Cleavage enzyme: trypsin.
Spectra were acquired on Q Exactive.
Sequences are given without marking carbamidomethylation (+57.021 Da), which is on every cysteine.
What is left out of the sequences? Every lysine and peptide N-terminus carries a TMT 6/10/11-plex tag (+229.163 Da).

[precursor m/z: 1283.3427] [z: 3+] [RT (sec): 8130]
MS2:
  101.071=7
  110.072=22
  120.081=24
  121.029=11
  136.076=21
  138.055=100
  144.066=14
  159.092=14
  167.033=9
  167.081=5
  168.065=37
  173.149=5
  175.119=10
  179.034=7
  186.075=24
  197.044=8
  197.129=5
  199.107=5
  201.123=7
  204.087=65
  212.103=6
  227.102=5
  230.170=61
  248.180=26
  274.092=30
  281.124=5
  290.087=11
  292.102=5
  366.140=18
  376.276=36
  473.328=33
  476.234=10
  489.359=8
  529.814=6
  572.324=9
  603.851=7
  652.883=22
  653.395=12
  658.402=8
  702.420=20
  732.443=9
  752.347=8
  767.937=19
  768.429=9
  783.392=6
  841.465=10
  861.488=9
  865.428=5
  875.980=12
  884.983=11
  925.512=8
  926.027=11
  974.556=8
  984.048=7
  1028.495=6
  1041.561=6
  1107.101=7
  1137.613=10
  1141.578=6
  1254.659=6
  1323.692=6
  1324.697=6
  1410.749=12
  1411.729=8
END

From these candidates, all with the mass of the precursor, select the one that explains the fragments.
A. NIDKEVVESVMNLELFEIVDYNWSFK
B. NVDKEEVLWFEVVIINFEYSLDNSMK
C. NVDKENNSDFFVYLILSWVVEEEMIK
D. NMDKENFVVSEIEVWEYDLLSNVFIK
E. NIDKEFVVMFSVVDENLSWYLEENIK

E, namely NIDKEFVVMFSVVDENLSWYLEENIK.

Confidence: good, 90%
Matched peaks: 120.081 F immonium, 136.076 Y immonium, 159.092 W immonium, 230.170 intact tag, 376.276 y1, 489.359 y2, 529.814 b5 2+, 572.324 b3, 652.883 b7 2+, 702.420 b8 2+, 732.443 y4, 767.937 b9 2+, 841.465 b10 2+, 861.488 y5, 875.980 b11-H2O 2+, 884.983 b11 2+, 925.512 b12-H2O 2+, 926.027 b12-NH3 2+, 974.556 y6, 984.048 b13 2+, 1041.561 b14 2+, 1254.659 b18-NH3 2+, 1323.692 y8, 1324.697 y8 isotope, 1410.749 y9